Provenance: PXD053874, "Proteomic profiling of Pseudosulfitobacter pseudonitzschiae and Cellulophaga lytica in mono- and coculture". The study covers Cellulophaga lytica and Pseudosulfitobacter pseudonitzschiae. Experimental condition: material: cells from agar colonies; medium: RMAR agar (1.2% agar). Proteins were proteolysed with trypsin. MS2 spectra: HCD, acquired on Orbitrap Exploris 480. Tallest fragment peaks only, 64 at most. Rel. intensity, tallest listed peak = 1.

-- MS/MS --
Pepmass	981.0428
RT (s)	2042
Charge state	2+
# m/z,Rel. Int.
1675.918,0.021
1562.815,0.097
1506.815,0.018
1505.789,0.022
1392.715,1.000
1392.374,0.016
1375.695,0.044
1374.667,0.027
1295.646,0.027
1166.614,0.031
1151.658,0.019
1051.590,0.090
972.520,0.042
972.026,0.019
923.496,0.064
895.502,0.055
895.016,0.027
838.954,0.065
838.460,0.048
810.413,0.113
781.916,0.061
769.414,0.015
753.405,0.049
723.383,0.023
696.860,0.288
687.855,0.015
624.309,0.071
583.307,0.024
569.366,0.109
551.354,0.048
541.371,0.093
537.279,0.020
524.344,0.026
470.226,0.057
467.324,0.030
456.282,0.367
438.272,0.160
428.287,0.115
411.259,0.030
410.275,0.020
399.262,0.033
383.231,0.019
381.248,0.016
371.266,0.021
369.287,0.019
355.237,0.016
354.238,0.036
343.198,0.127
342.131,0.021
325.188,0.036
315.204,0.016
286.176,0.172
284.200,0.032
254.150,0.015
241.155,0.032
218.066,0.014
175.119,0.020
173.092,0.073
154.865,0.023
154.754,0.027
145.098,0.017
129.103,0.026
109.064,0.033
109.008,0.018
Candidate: TALLGIPEDKISVSFQSR
Posterior probability: 99%
PTMs: none
Mass error: +4.1 ppm
Bonds covered: 14 of 17
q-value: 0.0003
Protein's organism: Cellulophaga lytica
Precursor neutral mass: 1960.071 Da
Fragment annotation: a2 145.098, b2 173.092, y1 175.119, b3 286.176, PED internal 342.131, ALLG internal 355.237, a4 371.266, b4-H2O 381.248, b4 399.262, a5 428.287, b5-H2O 438.272, b5 456.282, PEDK internal 470.226, y4 537.279, a6 541.371, b6-H2O 551.354, b6 569.366, PEDKI internal 583.307, y5 624.309, y12-H2O++ 687.855, y12++ 696.860, y6 723.383, y13++ 753.405, y14++ 781.916, y7 810.413, y15++ 838.460, y15++ isotope 838.954, y8 923.496, prec-H2O++ 972.026, prec-NH3++ 972.520, y9 1051.590, b11 1151.658, y10 1166.614, y11 1295.646, y12-NH3 1375.695, y12 1392.715, y13 1505.789, y14 1562.815, y15 1675.918